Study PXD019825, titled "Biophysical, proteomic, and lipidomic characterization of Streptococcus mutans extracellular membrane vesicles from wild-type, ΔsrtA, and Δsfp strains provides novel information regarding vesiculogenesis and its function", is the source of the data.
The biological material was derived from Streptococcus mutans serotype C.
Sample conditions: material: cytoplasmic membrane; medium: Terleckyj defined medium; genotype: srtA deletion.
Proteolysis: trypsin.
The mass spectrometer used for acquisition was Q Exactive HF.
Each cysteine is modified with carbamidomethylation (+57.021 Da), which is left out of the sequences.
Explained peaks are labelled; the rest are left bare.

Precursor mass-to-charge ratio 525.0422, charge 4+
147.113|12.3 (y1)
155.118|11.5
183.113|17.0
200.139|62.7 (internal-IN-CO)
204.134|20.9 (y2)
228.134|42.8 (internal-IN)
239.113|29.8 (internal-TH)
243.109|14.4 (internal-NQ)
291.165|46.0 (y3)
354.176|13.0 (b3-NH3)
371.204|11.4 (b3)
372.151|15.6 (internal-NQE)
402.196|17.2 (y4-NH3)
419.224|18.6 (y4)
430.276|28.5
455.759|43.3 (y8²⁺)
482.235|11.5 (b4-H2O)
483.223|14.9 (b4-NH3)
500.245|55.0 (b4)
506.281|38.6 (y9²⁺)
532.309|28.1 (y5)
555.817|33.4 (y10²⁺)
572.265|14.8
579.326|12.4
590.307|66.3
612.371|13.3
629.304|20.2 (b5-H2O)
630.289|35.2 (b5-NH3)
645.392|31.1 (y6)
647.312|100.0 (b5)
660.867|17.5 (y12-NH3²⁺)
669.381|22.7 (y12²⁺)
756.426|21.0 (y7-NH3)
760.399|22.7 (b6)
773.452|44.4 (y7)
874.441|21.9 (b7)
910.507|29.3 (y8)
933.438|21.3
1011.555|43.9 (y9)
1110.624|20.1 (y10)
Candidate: KNQEFINIVTHQLLQSGK
Match confidence: 99%
Runners-up: none close
Chemical formula: C93H153N27O28
Monoisotopic mass: 2096.1378 Da
Mass error: +0.9 ppm
Backbone bonds with an ion: 15 of 17
Protein's organism: Streptococcus mutans
Residues the ladder does not order: K1-Q3